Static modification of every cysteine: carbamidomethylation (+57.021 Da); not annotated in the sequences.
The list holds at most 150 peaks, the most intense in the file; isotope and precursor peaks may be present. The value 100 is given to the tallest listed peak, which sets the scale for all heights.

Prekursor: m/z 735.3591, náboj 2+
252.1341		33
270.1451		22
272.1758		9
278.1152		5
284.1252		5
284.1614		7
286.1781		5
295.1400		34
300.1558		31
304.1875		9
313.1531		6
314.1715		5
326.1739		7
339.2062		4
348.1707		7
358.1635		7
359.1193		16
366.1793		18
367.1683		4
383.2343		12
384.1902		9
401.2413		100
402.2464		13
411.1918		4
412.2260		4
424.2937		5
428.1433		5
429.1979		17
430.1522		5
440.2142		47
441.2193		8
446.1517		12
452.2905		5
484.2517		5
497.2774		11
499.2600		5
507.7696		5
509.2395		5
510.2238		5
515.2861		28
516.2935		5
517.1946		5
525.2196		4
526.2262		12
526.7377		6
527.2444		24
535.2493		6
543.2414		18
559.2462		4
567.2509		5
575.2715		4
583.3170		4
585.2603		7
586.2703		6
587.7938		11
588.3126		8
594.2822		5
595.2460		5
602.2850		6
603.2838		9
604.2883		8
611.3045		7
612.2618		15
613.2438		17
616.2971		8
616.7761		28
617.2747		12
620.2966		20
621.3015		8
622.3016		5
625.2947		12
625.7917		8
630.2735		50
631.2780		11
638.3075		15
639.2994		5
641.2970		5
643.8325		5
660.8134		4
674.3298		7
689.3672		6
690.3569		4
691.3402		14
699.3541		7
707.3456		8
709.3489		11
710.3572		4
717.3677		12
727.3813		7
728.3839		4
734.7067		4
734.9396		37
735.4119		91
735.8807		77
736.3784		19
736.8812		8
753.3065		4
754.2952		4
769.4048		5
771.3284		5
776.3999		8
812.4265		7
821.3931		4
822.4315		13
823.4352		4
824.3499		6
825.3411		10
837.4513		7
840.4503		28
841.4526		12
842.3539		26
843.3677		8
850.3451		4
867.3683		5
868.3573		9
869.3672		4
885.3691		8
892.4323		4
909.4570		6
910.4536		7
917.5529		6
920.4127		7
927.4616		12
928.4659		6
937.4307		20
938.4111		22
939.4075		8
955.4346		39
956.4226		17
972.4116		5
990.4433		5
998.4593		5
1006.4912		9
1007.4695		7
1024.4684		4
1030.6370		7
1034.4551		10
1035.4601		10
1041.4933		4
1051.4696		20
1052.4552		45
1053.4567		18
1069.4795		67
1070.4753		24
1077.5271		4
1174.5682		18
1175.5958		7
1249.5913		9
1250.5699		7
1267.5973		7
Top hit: ALDENSPDINPTAL
Chance of being right: 99%
Other contenders: none in contention
Mods: none | Calculated mass: 1468.7046 Da | Intensity explained: 48% | Bonds covered: 8 of 13 | Source protein: Myo-inositol-1-phosphate synthase (MXAN_0452, Q1DF51) | Organism: Myxococcus xanthus | Cleavage: one end was not made by the enzyme | Order not shown by the fragments: A1-D3, P7-D8, T12-L14
Fragment ions:
304.1875  y3
401.2413  y4
515.2861  y5
840.4503  y8
300.1558  b3
429.1979  b4
543.2414  b5
630.2735  b6
842.3539  b8
955.4346  b9
1069.4795  b10
286.1781  y3-H2O
383.2343  y4-H2O
497.2774  y5-H2O
822.4315  y8-H2O
910.4536  y9-NH3
411.1918  b4-H2O
612.2618  b6-H2O
613.2438  b6-NH3
824.3499  b8-H2O
937.4307  b9-H2O
938.4111  b9-NH3
1051.4696  b10-H2O
1052.4552  b10-NH3
1041.4933  a10
252.1341  internal-PTA-H2O
270.1451  internal-PTA
295.1400  internal-NPT-H2O
313.1531  internal-NPT
326.1739  internal-PDI
358.1635  internal-LDE
359.1193  internal-DEN
384.1902  internal-NPTA
440.2142  internal-PDIN
446.1517  internal-DENS
402.2464  y4 M+1
441.2193  internal-PDIN M+1
516.2935  y5 M+1
631.2780  b6 M+1
823.4352  y8-H2O M+1
841.4526  y8 M+1
939.4075  b9-NH3 M+1
1053.4567  b10-NH3 M+1
1070.4753  b10 M+1

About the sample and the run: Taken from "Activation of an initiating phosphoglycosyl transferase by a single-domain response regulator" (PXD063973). In terms of species, the sample is from Myxococcus xanthus DK 1622. The study asks how the phosphorylated single-domain response regulator EpsW activates exopolysaccharide biosynthesis in Myxococcus xanthus. It compares whole-cell proteomes of an epsW deletion mutant and wild type, and uses MiniTurbo proximity labelling (mTurbo-EpsW versus an sfGFP-mTurbo control) in wild type, difE and difD difG mutant backgrounds to find EpsW interaction partners. Cells grown exponentially in 1% CTT broth; whole-cell SLS lysis, trypsin digest and DIA, or biotin labelling, streptavidin pull-down and on-bead digest with DDA; nanoLC C18, Orbitrap Exploris 480, HCD. Conditions of this sample: strain: DK1622 background; material: cells. The digesting enzyme was trypsin. Fragmentation by HCD; spectra measured on Orbitrap Exploris 480.